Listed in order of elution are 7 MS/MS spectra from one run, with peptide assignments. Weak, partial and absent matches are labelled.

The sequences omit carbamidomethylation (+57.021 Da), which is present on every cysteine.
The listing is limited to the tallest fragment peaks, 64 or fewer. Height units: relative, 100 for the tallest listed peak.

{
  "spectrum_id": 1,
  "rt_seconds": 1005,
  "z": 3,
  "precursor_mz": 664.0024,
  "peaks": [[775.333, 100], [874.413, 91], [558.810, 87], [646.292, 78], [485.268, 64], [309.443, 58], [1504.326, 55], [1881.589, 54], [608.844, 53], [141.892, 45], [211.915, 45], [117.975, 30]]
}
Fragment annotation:
ion	m/z
y7	646.292
y8 +E	775.333
y9 +V	874.413
b9^2	485.268
b10^2 +F	558.810
Best candidate: GGMKKKTTHFVEGGDAGNR
ID confidence: weak

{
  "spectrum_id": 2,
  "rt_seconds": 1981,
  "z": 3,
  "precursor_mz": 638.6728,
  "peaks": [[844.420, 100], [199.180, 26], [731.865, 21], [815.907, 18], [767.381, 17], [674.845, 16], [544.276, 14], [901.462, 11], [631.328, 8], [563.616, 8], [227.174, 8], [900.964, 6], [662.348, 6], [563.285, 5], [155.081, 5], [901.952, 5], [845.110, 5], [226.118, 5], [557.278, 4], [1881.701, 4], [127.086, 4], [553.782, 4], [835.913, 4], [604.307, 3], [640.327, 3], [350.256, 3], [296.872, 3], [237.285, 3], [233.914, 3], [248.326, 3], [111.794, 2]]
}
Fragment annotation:
ion	m/z
y6	662.348
y12^2	631.328
y13^2 +S	674.845
y14^2 +N	731.865
y15^2 +A	767.381
y16^2 +P	815.907
y17^2 +G	844.420
y17^3	563.285
y18^2 +L	900.964
b2 +LL	227.174
y10-18^2	544.276
y17-17^2	835.913
a2	199.180
GP-28 internal	127.086
GP internal	155.081
GPA internal	226.118
y17^3 isotope	563.616
y18^2 isotope	901.462
Best candidate: LLGPANSGVARTDASESIR
ID confidence: strong

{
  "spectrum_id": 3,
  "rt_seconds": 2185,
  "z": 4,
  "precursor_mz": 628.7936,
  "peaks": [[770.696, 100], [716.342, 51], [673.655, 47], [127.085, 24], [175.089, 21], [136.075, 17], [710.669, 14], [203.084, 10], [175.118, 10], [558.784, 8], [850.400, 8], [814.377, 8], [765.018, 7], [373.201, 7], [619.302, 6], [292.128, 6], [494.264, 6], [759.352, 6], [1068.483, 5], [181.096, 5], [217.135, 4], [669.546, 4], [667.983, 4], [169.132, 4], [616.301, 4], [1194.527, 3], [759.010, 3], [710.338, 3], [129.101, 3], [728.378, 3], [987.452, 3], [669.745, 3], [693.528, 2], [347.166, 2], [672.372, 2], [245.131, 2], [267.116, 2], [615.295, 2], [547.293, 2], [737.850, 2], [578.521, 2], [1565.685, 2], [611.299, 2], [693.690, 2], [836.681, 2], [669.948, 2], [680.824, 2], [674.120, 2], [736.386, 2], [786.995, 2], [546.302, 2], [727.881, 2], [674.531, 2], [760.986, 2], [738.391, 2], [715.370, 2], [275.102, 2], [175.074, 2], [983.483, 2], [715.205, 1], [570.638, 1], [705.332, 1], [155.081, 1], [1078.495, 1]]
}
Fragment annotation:
ion	m/z
y1 +R	175.118
y3 +GD	347.166
y6^2 +LRE	373.201
y8^2 +LE	494.264
y9^2 +E	558.784
y10^2 +D	616.301
y11^2 +E	680.824
y12^2 +N	737.850
y14^2 +PQ	850.400
y15^3 +R	619.302
y16^3 +Y	673.655
y17^3 +Q	716.342
y18^3 +Y	770.696
y19^3 +M	814.377
b2 +AM	203.084
y6-17	728.378
a2	175.089
YQ internal	292.128
imm. Y	136.075
Best candidate: AMYQYRPQNEDELELREGDR
ID confidence: very strong

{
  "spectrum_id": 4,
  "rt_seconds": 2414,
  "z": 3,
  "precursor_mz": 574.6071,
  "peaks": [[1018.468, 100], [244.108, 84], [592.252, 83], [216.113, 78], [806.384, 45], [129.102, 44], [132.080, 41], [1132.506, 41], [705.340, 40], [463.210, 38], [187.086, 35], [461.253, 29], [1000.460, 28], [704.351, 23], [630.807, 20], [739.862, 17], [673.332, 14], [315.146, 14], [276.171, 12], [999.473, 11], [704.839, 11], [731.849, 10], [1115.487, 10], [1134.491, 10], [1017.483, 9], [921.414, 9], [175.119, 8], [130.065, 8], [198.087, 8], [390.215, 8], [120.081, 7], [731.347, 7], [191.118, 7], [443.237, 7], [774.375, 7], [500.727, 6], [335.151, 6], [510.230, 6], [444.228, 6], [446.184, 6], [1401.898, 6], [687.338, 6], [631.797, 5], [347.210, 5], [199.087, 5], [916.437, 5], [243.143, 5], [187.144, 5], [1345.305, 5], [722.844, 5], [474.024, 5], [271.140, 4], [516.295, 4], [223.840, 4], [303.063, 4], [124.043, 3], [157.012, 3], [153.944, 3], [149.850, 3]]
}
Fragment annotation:
ion	m/z
y1 +R	175.119
y2 +C	335.151
y3 +Q	463.210
y4 +E	592.252
y5 +I	705.340
y6 +T	806.384
y7 +D	921.414
y8 +P	1018.468
y9 +N	1132.506
y10^2 +K	630.807
y12^2 +AF	739.862
b2 +GW	244.108
b3 +A	315.146
b6 +FKN	704.351
b8 +PD	916.437
b9 +T	1017.483
y3-17	446.184
y9-17	1115.487
y12-17^2	731.347
b9-18	999.473
b9-17	1000.460
b9-17^2	500.727
a2	216.113
FK internal	276.171
AFK internal	347.210
FKN internal	390.215
AFKN internal	461.253
imm. F	120.081
y12-17^2 isotope	731.849
Best candidate: GWAFKNPDTIEQCR
ID confidence: very strong

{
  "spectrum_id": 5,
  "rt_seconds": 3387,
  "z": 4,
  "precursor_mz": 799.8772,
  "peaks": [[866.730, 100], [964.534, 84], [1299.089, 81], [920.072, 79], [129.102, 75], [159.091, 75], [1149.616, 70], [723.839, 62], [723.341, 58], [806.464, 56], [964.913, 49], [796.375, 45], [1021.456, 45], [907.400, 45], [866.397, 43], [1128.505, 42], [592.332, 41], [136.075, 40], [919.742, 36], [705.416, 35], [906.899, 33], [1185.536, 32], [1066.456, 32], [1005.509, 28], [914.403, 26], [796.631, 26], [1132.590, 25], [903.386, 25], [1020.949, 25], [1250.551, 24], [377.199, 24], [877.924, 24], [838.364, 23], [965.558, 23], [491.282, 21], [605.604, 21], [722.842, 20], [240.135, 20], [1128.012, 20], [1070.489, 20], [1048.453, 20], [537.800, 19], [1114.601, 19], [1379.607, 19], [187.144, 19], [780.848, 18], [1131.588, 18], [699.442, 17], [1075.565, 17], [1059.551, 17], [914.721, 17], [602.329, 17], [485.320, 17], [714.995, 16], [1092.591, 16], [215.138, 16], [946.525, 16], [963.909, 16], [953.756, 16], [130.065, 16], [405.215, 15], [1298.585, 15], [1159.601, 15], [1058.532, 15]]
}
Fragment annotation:
ion	m/z
y3 +AMR	377.199
y12^2	722.842
y16^2	963.909
b5	602.329
b9	1058.532
imm. Y	136.075
Best candidate: KTIVCPMIDVIDHDDFRYETQAGDAMR
ID confidence: weak

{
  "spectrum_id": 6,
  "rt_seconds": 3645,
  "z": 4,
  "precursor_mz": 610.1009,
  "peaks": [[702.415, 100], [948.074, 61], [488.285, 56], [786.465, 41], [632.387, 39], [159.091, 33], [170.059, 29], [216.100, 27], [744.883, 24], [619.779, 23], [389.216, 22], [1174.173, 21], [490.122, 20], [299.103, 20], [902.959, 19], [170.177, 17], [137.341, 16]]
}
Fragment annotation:
ion	m/z
y3 +VDR	389.216
y4 +V	488.285
y6 +TL	702.415
y14^2	786.465
y17^2 +PLI	948.074
y17^3	632.387
SQ internal	216.100
imm. W	159.091
Best candidate: WEQVPLIKEKLSQGVTLVVDR
ID confidence: strong

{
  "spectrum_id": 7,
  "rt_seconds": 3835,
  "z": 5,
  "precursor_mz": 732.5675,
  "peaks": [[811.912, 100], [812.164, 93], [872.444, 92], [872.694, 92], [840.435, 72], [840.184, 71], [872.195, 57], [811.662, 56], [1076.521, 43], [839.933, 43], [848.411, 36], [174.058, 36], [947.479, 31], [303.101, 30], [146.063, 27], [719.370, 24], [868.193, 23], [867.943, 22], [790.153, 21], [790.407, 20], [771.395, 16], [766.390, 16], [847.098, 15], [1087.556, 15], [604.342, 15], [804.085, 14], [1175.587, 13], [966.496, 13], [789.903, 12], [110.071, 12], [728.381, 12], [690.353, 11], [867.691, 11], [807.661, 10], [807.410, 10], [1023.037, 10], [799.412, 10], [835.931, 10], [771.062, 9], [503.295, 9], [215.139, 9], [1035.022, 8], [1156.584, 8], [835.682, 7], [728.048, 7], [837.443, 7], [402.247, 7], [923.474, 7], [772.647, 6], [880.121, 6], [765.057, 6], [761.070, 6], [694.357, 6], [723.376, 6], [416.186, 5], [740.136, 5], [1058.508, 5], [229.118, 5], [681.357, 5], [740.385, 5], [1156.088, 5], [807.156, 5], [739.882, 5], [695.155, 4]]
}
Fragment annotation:
ion	m/z
y3 +LNR	402.247
y4 +T	503.295
y5 +T	604.342
y6 +D	719.370
y7 +E	848.411
y8 +V	947.479
y9 +E	1076.521
y10 +V	1175.587
b1 +(+42.01)-M	174.058
b2 +E	303.101
b3 +L	416.186
y9-18	1058.508
a1	146.063
imm. H	110.071
Best candidate: (+42.01)-MELSAEYLREKLQRDLEAEHVEVEDTTLNR
ID confidence: strong

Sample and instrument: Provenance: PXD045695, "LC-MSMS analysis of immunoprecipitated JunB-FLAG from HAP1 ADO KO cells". Organism(s): Homo sapiens. The sample: strain: HAP1; material: cells; genotype: ADO knockout, transfected with JUNB-FLAG plasmid; health: chronic myelogenous leukemia derived cell line; treatment: non-targeting control siRNA; dose: 25 nM siRNA; medium: IMDM; extract: JUNB-FLAG immunoprecipitation (Flag-Trap), Arg-C digest. Mass spectrometer: Orbitrap Eclipse. Fragmentation method: HCD.